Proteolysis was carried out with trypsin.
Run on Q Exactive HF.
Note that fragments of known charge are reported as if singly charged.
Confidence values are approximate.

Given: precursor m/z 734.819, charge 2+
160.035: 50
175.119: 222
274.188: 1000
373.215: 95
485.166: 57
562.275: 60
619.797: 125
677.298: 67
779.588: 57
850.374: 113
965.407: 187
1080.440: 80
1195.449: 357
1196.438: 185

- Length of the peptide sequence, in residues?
  12 residues long.

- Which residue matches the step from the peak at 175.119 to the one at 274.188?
  The gap equals 99.069 and corresponds to valine (V), which has a residue mass of 99.068.

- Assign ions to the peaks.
  175.119 y1; 274.188 y2; 562.275 y9++; 619.797 y10++; 677.298 y11++; 1080.440 b9; 1195.449 b10; 485.166 b4-NH3

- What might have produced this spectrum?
  * DDDRYEQASDVR (prob. 0.99)

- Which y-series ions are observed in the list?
  y1, y2, y9, y10 and y11.

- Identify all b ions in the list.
  b9 and b10.